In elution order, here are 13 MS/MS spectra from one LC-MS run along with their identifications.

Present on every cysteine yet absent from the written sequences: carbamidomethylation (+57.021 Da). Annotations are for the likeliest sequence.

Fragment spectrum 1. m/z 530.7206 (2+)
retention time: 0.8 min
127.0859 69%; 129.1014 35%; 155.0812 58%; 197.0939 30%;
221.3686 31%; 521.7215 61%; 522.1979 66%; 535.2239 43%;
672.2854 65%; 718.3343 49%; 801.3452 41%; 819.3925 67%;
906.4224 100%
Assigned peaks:
521.7215 p-H2O²⁺
522.1979 p-NH3²⁺
535.2239 y4
672.2854 y5
801.3452 y6
Possible sequences:
  QMEHCEAR - fairly high

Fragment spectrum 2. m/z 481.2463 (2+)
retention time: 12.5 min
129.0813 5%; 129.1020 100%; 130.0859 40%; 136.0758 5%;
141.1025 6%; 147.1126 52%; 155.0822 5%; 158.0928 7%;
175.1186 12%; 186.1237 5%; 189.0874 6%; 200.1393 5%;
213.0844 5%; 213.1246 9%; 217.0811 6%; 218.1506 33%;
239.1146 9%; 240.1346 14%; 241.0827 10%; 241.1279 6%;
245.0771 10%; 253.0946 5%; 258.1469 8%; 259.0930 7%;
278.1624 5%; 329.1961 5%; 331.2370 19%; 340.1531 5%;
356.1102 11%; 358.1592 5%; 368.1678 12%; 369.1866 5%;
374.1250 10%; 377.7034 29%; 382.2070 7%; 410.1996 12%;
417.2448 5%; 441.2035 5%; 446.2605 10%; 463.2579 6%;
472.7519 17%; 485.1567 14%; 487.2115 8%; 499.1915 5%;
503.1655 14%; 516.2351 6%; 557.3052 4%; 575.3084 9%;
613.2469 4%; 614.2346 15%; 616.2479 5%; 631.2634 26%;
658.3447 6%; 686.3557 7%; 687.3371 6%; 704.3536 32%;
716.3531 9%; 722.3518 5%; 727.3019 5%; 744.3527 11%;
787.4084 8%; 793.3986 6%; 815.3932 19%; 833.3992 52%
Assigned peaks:
129.1020 y1-H2O
130.0859 y1-NH3
147.1126 y1
200.1393 y2-H2O
218.1506 y2
240.1346 b2-H2O
241.0827 internal-EE-H2O
245.0771 internal-ED
258.1469 b2
259.0930 internal-EE
331.2370 y3
356.1102 internal-EED-H2O
369.1866 b3-H2O
374.1250 internal-EED
446.2605 y4
487.2115 internal-EEDL
503.1655 internal-EEED
516.2351 b4
557.3052 y5-H2O
575.3084 y5
613.2469 b5-H2O
614.2346 b5-NH3
631.2634 b5
687.3371 y6-NH3
704.3536 y6
716.3531 a6
744.3527 b6
815.3932 b7
833.3992 y7
Possible sequences:
  KEEEDLAK - high

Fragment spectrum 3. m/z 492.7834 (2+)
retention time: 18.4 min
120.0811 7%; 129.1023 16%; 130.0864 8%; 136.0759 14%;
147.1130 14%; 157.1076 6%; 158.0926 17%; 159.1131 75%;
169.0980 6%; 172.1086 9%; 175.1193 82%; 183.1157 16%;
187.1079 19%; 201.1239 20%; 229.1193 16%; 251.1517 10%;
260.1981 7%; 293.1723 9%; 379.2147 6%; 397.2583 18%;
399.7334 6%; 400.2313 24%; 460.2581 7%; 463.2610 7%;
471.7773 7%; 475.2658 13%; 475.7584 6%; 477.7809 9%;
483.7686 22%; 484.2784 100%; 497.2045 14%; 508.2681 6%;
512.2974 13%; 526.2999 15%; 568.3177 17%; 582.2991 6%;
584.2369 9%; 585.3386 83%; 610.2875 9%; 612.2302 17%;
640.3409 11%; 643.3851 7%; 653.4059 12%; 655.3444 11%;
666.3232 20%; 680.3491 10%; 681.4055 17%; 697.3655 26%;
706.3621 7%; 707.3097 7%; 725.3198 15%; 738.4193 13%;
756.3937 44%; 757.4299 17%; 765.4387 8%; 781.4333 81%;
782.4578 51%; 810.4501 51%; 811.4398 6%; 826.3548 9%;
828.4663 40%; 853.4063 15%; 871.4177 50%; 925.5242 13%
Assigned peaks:
157.1076 y1-H2O
158.0926 y1-NH3
159.1131 a2
169.0980 b2-H2O
175.1193 y1
187.1079 b2
293.1723 y5²⁺
399.7334 y7²⁺
400.2313 b4
568.3177 b6
585.3386 y5
653.4059 a7
681.4055 b7
781.4333 y7-NH3
782.4578 a8
810.4501 b8
Possible sequences:
  SVGRPALER - high

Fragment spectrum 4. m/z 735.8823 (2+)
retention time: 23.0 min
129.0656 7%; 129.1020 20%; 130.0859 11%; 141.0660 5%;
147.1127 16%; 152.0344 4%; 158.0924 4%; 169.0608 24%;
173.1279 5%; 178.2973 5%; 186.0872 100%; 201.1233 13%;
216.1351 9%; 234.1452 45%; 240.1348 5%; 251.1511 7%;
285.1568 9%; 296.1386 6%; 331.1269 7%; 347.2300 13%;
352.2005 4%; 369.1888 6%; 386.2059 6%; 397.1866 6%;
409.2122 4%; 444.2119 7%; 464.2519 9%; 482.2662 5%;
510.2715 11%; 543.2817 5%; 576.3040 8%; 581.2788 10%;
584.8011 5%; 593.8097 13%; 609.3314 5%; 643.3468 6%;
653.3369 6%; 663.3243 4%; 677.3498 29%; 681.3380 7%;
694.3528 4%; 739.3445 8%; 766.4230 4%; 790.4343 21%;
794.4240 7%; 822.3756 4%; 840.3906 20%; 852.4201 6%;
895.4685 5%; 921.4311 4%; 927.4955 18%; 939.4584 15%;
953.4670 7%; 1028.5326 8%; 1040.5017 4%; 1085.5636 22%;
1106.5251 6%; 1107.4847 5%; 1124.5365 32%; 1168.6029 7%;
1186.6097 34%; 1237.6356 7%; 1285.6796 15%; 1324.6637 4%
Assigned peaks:
129.1020 y1-H2O
130.0859 y1-NH3
147.1127 y1
158.0924 a2
169.0608 b2-NH3
173.1279 internal-VT-CO
186.0872 b2
201.1233 internal-VT
216.1351 y2-H2O
234.1452 y2
251.1511 internal-HL
285.1568 b3
296.1386 internal-GTH
331.1269 internal-TND
347.2300 y3
352.2005 internal-THL
386.2059 b4
397.1866 internal-TGTH
444.2119 internal-LTND
464.2519 y8²⁺
543.2817 y10²⁺
576.3040 y5
584.8011 y11-H2O²⁺
593.8097 y11²⁺
643.3468 y12²⁺
653.3369 a7
663.3243 b7-H2O
677.3498 y6
681.3380 b7
766.4230 a8
790.4343 y7
794.4240 b8
895.4685 b9
927.4955 y8
1028.5326 y9
1085.5636 y10
1106.5251 b11-H2O
1124.5365 b11
1168.6029 y11-H2O
1186.6097 y11
1237.6356 b12
1285.6796 y12
1324.6637 b13
Possible sequences:
  GQVTGTHLTNDISK - high

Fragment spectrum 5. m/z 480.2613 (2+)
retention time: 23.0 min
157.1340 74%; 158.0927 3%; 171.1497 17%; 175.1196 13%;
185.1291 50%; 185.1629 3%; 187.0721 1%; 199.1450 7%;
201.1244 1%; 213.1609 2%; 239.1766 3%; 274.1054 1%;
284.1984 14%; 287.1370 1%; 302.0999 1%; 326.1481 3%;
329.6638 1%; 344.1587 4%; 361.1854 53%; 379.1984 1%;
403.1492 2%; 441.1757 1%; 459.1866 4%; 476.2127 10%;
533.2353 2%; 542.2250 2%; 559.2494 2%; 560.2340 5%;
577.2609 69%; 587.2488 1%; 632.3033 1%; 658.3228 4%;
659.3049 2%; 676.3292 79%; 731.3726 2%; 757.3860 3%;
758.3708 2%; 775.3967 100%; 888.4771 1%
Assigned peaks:
157.1340 a2
158.0927 y1-NH3
171.1497 internal-VV-CO
175.1196 y1
185.1291 b2
187.0721 internal-GE
199.1450 internal-VV
201.1244 internal-VT
213.1609 internal-IV
274.1054 internal-TDG
284.1984 b3
287.1370 y2-NH3
302.0999 internal-DGE
329.6638 y6-H2O²⁺
344.1587 y3-NH3
361.1854 y3
379.1984 y7-H2O²⁺
403.1492 internal-TDGE
459.1866 y4-NH3
476.2127 y4
559.2494 y5-H2O
560.2340 y5-NH3
577.2609 y5
658.3228 y6-H2O
659.3049 y6-NH3
676.3292 y6
757.3860 y7-H2O
758.3708 y7-NH3
775.3967 y7
888.4771 y8
Possible sequences:
  AIVVTDGER - high

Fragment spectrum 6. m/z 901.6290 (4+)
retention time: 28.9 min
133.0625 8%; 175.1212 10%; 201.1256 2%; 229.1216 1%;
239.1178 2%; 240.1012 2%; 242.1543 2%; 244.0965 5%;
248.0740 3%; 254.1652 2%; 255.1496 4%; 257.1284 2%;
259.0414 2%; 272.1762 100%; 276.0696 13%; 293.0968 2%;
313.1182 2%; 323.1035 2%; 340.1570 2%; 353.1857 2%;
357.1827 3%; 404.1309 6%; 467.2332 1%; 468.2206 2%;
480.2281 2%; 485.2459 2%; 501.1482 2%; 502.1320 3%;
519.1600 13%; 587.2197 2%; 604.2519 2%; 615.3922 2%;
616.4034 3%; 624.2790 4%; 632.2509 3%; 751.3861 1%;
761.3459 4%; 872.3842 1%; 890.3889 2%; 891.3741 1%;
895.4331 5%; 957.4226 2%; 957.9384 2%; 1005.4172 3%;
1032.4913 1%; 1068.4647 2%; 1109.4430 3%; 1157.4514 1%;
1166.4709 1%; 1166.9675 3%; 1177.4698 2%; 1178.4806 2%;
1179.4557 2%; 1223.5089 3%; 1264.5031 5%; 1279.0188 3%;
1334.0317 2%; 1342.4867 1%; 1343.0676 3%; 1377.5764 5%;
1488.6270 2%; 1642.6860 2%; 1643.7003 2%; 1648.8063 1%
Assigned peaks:
175.1212 y1
201.1256 internal-LS
229.1216 internal-DI
242.1543 internal-IQ
244.0965 internal-QD
248.0740 a2
254.1652 y2-H2O
255.1496 y2-NH3
257.1284 internal-QQ
272.1762 y2
276.0696 b2
357.1827 internal-QDI
404.1309 b3
480.2281 internal-HVQD
501.1482 b4-H2O
502.1320 b4-NH3
519.1600 b4
632.2509 b5
751.3861 y6
895.4331 y8
957.4226 y17²⁺
1032.4913 y9
Possible sequences:
  DCQDIQQLDSEENDHQLSGDDEHGSHVQDPR - fairly high

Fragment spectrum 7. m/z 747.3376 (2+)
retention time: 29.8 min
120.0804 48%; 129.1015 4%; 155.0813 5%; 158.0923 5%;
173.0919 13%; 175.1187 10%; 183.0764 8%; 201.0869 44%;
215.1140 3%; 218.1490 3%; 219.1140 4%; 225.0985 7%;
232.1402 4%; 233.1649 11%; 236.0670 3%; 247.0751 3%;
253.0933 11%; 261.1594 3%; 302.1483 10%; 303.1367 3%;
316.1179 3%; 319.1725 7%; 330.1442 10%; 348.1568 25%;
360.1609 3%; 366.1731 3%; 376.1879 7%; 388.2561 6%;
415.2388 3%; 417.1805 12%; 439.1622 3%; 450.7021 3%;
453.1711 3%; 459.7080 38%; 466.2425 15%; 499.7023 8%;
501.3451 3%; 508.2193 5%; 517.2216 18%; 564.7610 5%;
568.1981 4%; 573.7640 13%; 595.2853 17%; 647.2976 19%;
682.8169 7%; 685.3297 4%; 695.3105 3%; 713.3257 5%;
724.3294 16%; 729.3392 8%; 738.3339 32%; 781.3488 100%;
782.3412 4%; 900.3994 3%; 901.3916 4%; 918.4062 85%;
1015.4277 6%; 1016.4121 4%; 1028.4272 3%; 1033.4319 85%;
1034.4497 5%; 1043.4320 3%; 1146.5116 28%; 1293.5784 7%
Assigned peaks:
120.0804 immonium F
158.0923 y1-NH3
173.0919 a2
175.1187 y1
183.0764 b2-H2O
201.0869 b2
215.1140 y2-NH3
219.1140 internal-AF
225.0985 internal-DH-CO
232.1402 y2
233.1649 internal-FI-CO
253.0933 internal-DH
261.1594 internal-FI
302.1483 y3-NH3
319.1725 y3
330.1442 b3-H2O
348.1568 b3
376.1879 internal-FID
450.7021 y8-H2O²⁺
453.1711 internal-HGEE
459.7080 y8²⁺
466.2425 y4
508.2193 y9-H2O²⁺
517.2216 y9²⁺
564.7610 y10-H2O²⁺
573.7640 y10²⁺
595.2853 y5
647.2976 y11²⁺
682.8169 y12²⁺
685.3297 a6
695.3105 b6-H2O
713.3257 b6
724.3294 y6
738.3339 p-H2O²⁺
781.3488 y7
900.3994 y8-H2O
901.3916 y8-NH3
918.4062 y8
1015.4277 y9-H2O
1016.4121 y9-NH3
1028.4272 b9
1033.4319 y9
1146.5116 y10
1293.5784 y11
Possible sequences:
  EAFIDHGEEFSGR - high

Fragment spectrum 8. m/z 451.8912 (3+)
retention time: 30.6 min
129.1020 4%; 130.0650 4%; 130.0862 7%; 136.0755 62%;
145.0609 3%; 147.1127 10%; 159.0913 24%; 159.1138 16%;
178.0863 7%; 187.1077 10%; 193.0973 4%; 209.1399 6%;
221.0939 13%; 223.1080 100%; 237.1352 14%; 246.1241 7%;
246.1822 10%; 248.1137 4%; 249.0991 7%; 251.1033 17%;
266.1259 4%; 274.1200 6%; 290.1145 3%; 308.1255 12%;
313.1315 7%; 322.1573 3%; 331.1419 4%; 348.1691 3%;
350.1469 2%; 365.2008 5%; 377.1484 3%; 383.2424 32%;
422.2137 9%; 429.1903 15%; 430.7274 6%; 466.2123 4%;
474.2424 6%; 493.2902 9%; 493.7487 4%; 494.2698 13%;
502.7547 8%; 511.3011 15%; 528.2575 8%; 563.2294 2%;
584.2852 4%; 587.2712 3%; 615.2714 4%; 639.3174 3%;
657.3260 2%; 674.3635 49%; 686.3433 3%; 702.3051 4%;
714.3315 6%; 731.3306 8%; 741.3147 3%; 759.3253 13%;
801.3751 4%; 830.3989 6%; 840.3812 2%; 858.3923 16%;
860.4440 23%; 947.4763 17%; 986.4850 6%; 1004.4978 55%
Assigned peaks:
129.1020 y1-H2O
130.0862 y1-NH3
136.0755 immonium Y
145.0609 internal-GS
147.1127 y1
159.0913 immonium W
159.1138 a2
187.1077 b2
193.0973 internal-YG-CO
209.1399 internal-HV-CO
221.0939 internal-YG
223.1080 internal-SY-CO
237.1352 internal-HV
246.1241 internal-SW-CO
246.1822 y2
251.1033 internal-SY
266.1259 internal-QH
274.1200 internal-SW
290.1145 internal-SYG-H2O
308.1255 internal-SYG
313.1315 internal-GSW-H2O
331.1419 internal-GSW
383.2424 y3
422.2137 y6-NH3²⁺
429.1903 internal-YQH
430.7274 y6²⁺
474.2424 y7²⁺
493.2902 y4-H2O
493.7487 y8-H2O²⁺
494.2698 y4-NH3
502.7547 y8²⁺
511.3011 y4
528.2575 internal-YQHV
584.2852 y9²⁺
615.2714 internal-WYQH
674.3635 y5
860.4440 y6
947.4763 y7
986.4850 y8-H2O
1004.4978 y8
Possible sequences:
  VSYGSWYQHVK - high

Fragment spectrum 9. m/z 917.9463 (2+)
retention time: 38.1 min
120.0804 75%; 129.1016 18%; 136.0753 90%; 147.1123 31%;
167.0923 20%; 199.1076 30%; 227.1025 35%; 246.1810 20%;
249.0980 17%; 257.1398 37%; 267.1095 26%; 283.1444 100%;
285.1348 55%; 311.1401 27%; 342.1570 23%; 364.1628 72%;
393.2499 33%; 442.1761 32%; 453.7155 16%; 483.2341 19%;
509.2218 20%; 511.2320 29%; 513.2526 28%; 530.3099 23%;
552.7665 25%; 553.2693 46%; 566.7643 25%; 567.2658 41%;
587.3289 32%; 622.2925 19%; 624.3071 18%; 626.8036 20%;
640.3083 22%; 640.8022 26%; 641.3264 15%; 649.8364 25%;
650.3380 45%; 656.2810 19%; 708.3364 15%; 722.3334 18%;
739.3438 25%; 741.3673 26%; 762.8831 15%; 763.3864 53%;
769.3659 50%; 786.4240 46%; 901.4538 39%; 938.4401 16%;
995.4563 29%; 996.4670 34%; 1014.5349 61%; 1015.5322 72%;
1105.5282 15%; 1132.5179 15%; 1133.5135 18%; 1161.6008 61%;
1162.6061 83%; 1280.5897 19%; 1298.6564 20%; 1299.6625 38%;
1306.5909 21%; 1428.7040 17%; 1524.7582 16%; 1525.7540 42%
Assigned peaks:
120.0804 immonium F
129.1016 y1-H2O
136.0753 immonium Y
147.1123 y1
246.1810 y2
283.1444 a2
311.1401 b2
342.1570 internal-GHF
364.1628 internal-PEH
393.2499 y3
511.2320 internal-PEHF
530.3099 y4
587.3289 y5
641.3264 y11-NH3²⁺
649.8364 y11²⁺
656.2810 b5-H2O
739.3438 internal-PEHFLD
762.8831 y13²⁺
786.4240 y7
901.4538 y8
1014.5349 y9
1015.5322 y9+i
1161.6008 y10
1162.6061 y10+i
1298.6564 y11
1524.7582 y13
Possible sequences:
  FYPEHFLDAQGHFVK - high

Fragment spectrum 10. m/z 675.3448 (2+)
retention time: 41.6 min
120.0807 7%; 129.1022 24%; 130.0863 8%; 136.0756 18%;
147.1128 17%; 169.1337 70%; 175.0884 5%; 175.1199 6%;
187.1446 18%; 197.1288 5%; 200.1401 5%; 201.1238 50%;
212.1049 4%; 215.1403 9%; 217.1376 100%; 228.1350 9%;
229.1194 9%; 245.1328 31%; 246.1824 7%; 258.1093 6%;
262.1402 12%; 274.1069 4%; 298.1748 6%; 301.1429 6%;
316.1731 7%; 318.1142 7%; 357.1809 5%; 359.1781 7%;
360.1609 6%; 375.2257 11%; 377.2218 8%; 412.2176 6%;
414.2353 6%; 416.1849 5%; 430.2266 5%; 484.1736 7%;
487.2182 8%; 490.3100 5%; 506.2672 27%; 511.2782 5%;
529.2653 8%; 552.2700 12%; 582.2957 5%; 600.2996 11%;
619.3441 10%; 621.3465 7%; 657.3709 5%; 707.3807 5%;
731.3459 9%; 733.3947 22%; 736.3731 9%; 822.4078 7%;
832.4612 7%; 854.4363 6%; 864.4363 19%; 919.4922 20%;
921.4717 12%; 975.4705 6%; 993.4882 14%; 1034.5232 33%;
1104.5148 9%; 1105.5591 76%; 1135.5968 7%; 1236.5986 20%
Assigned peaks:
129.1022 y1-H2O
130.0863 y1-NH3
147.1128 y1
200.1401 internal-NI-CO
201.1238 internal-LD-CO
217.1376 a2
228.1350 internal-NI
229.1194 internal-LD
245.1328 b2
262.1402 y2
274.1069 internal-ADS
316.1731 b3
318.1142 internal-MAD
359.1781 internal-NIM
360.1609 internal-MLD
375.2257 y3
414.2353 internal-SVNI
506.2672 y4
619.3441 y5
731.3459 b7
733.3947 y6
832.4612 y7
919.4922 y8
975.4705 b9
1034.5232 y9
1105.5591 y10
1236.5986 y11
Possible sequences:
  IMADSVNIMLDK - high

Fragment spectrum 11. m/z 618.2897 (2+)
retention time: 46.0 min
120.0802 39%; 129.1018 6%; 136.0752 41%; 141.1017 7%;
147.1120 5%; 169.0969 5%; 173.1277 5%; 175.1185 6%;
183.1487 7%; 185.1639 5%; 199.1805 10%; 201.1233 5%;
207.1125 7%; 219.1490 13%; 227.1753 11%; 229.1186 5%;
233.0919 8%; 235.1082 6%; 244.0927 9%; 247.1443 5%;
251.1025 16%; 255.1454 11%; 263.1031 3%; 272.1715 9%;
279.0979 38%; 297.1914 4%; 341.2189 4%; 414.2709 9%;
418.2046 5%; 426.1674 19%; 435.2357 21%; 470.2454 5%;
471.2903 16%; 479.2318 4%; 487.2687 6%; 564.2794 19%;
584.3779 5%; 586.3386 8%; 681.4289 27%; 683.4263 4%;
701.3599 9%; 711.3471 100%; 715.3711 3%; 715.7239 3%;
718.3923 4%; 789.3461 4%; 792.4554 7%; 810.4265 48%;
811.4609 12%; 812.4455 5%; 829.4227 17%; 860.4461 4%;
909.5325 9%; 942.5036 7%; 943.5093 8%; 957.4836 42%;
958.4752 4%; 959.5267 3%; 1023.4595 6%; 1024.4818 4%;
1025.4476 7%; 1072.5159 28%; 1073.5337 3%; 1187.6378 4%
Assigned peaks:
120.0802 immonium F
136.0752 immonium Y
175.1185 y1
219.1490 internal-FV-CO
235.1082 internal-DF-CO
247.1443 internal-FV
251.1025 a2
255.1454 y2-NH3
263.1031 internal-DF
272.1715 y2
279.0979 b2
418.2046 y3-NH3
426.1674 b3
435.2357 y3
470.2454 y7-H2O²⁺
564.2794 y4
711.3471 y5
957.4836 y7
1072.5159 y8
Possible sequences:
  YDFVFEYPR - fairly high

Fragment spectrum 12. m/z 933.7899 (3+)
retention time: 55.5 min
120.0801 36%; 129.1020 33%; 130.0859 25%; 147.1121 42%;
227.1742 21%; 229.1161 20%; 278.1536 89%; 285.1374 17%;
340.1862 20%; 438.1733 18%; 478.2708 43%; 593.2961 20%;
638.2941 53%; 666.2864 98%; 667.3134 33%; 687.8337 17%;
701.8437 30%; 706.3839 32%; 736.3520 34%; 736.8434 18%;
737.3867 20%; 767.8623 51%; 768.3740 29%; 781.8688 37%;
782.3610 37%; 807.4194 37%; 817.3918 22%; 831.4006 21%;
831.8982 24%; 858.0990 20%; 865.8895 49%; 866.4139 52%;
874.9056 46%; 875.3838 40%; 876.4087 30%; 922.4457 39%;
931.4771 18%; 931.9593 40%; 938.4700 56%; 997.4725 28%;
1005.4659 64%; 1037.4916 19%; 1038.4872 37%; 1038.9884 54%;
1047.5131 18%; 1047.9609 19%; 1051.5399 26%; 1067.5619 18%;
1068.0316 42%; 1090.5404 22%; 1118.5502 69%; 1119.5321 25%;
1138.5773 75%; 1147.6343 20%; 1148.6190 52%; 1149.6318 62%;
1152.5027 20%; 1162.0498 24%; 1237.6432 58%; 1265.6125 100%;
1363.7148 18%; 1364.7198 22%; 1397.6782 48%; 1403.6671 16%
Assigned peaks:
120.0801 immonium F
129.1020 y1-H2O
130.0859 y1-NH3
147.1121 y1
229.1161 b2
278.1536 y2
285.1374 internal-FH
340.1862 internal-PLE
438.1733 internal-GQDH
478.2708 y4
593.2961 y5
638.2941 a6
666.2864 b6
701.8437 b12²⁺
706.3839 y6
767.8623 y13²⁺
781.8688 b13²⁺
807.4194 y7
831.4006 b14²⁺
831.8982 b14²⁺+i
865.8895 b15-H2O²⁺
874.9056 b15²⁺
876.4087 b8
922.4457 b16-H2O²⁺
938.4700 y8
1005.4659 b9
1038.4872 b18-H2O²⁺
1038.9884 b18-NH3²⁺
1047.5131 b18²⁺
1051.5399 y9
1067.5619 y18²⁺
1118.5502 b10
1138.5773 y10
1237.6432 y11
1265.6125 b11
1397.6782 y12
Possible sequences:
  LDGQDHPLEIFHCVSLMTLDTVMK - high

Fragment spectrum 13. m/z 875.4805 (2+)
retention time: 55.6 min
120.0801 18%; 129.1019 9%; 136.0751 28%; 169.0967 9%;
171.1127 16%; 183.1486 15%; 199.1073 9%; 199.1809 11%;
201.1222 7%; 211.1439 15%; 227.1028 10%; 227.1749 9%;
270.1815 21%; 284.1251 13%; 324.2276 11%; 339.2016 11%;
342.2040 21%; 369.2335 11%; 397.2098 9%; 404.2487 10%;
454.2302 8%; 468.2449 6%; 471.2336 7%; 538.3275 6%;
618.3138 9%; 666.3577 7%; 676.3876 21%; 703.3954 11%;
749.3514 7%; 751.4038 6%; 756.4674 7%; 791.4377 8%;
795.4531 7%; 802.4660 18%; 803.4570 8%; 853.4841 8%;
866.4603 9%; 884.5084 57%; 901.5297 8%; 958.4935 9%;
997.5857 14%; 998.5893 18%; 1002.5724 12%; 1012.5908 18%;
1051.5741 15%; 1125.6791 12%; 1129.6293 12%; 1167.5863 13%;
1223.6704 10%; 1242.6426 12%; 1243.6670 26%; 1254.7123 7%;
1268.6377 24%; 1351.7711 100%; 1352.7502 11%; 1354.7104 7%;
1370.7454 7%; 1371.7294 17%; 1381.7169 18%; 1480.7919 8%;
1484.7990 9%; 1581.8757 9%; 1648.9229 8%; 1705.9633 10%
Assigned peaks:
120.0801 immonium F
129.1019 y1-H2O
171.1127 b2
270.1815 b3
866.4603 y8
884.5084 b9
1167.5863 y11
1268.6377 y12
1381.7169 y13
1480.7919 y14
Possible sequences:
  VAVVITSDVTVDASFVK - fairly high
Likely interfering peptide: SVFHFMGTSTFSEYTVVADISVAK, charge 3, m/z 875.10; its peaks: y4 404.2487, b4 471.2336, y7 703.3954, y8 802.4660, y9 901.5297

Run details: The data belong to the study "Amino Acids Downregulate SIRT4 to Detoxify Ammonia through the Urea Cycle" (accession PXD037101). The sample is from Mus musculus. Recorded for this sample: material: liver; extract: carbamyl-lysine peptide immunoenrichment. Digestion enzyme: trypsin. Acquisition details: instrument Orbitrap Fusion Lumos, fragmentation HCD.